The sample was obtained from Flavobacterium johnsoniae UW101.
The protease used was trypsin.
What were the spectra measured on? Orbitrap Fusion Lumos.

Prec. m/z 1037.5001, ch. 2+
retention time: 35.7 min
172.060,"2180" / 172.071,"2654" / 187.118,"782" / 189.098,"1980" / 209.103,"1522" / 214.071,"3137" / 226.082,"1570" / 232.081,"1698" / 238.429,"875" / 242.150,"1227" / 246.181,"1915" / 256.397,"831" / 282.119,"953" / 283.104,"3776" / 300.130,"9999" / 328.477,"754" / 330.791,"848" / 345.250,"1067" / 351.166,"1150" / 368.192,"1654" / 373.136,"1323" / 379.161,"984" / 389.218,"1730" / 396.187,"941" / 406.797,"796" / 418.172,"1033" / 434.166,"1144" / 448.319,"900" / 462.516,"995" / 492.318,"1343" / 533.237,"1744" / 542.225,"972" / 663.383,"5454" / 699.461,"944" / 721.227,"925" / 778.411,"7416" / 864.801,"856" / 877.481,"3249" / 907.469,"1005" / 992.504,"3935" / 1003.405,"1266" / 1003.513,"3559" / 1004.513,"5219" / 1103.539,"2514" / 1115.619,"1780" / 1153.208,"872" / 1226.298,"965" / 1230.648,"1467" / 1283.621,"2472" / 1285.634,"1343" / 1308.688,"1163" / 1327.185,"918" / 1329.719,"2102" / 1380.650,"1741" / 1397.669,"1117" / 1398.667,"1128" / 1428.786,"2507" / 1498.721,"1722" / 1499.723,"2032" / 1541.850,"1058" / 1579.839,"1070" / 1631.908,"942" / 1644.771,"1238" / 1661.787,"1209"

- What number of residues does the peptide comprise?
  Length: 18 residues.

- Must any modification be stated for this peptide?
  Yes, this peptide carries deamidation on N12.

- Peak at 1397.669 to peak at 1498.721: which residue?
  A residue mass of 101.048, that of threonine (T), matches the observed gap of 101.052.

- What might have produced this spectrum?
  1) GNQIYTNYQDVN(+0.98)GNFVVK (firm)

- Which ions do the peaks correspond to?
  172.071,b2+
242.150,internal QI
246.181,y2+
282.119,b3-H2O+
283.104,b3-NH3+
300.130,b3+
345.250,y3+
379.161,internal YTN
396.187,b4-NH3+
434.166,internal N(+0.98)GNF
492.318,y4+
542.225,internal YTNY
663.383,y6+
778.411,y7+
877.481,y8+
992.504,y9+
1103.539,y10-NH3+
1283.621,y11+
1380.650,y12-NH3+
1397.669,y12+
1398.667,y12+ 13C
1498.721,y13+
1499.723,y13+ 13C
1644.771,y14-NH3+
1661.787,y14+

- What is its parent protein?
  Type 9 secretion system plug protein N-terminal domain-containing protein (Fjoh_1759, A5FJ36), residues 275 to 292.

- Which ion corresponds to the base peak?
  m/z 300.130 represents b3+, namely the first 3 residues (GNQ), charge 1+.